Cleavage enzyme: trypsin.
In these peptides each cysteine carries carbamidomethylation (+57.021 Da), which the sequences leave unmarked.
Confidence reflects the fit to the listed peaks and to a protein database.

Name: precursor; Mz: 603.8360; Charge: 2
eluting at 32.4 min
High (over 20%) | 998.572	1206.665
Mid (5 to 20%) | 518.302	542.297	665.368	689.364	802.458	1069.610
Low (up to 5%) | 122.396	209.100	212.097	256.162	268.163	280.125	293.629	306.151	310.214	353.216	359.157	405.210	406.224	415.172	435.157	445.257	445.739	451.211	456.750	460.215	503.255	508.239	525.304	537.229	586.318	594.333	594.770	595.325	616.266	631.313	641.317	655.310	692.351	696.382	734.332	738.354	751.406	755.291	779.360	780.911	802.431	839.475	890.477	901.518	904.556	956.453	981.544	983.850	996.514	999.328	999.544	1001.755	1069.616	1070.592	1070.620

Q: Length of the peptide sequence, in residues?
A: Number of residues: 11.

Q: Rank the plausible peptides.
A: HAPVLFPNVGR (firm)

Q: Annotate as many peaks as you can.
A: 445.257 y4; 542.297 y5; 689.364 y6; 802.458 y7; 901.518 y8; 998.572 y9; 1069.616 y10; 209.100 b2; 306.151 b3; 518.302 b5; 665.368 b6; 981.544 y9-NH3; 595.325 p-NH3(2+); 1206.665 p; 268.163 APV internal

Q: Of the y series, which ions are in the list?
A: y4, y5, y6, y7, y8, y9 and y10.

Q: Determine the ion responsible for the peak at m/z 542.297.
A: The peak at m/z 542.297 is the ion y5, which here means the last 5 residues (PNVGR), charge 1+.

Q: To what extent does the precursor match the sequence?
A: theoretical_mz=603.8407; error=-7.8 ppm.

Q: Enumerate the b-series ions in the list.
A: b2, b3, b5 and b6.